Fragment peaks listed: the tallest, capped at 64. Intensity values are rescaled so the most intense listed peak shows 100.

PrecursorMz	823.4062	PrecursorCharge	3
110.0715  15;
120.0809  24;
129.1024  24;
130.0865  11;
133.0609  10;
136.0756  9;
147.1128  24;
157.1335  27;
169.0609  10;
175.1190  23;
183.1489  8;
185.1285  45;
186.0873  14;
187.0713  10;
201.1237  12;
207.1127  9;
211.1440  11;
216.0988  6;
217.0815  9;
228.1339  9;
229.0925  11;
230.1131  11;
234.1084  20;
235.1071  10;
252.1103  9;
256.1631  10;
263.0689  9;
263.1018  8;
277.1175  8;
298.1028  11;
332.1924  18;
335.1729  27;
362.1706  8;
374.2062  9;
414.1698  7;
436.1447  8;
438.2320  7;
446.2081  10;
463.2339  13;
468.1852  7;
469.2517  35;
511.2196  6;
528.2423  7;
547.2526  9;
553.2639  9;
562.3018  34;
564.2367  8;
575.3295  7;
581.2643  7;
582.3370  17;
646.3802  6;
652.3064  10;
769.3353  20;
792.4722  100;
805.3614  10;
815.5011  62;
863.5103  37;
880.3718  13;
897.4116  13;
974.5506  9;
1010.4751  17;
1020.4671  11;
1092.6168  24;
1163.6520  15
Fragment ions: 792.4722: y7, 185.1285: b2, 863.5103: y8, 469.2517: y4, 157.1335: a2, 129.1024: y1-H2O, 147.1128: y1, 1092.6168: y10, 332.1924: y3, 582.3370: y5, 1163.6520: y11, 110.0715: imm H, 186.0873: int(AN), 201.1237: y2-NH3, 230.1131: int(TQ), 229.0925: int(NN), 130.0865: y1-NH3, 211.1440: int(PL), 652.3064: b7-NH3, 256.1631: b3, 263.0689: int(DM[+15.9949]), 252.1103: int(HN), 974.5506: y9-NH3, 183.1489: int(PL-CO), 581.2643: b6-NH3, 575.3295: int(PLLHN), 414.1698: int(ANNN)
Likeliest peptide: LAANNNALDM[+15.9949]C[+57.0215]TATQAPLLHNAK [90%]
Mods: oxidation on M10 and carbamidomethylation on C11
Elemental formula: C102H170N32O35S2
Calculated monoisotopic mass: 2467.1948 Da
Precursor error: +0.8 ppm
Cleavages seen: 10 of 22
Measured neutral mass: 2467.197 Da
Residues the ladder does not order: L1-A2, N4-T12, T14-Q15, P17-L18, N21-A22

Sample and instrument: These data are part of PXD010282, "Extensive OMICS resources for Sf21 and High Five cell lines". The study covers Spodoptera frugiperda and Trichoplusia ni. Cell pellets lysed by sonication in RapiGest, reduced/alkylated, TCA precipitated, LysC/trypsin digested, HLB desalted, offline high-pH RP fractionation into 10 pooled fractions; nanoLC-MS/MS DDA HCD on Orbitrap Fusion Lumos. Sample conditions: strain: Sf21; material: cells; extract: tryptic peptides, high pH reversed-phase prefractionated; method: MaxQuant Andromeda peak list, HCD FTMS. Protease for the digest: trypsin. Where isotope peaks gave a fragment's charge, it was converted to its singly charged m/z.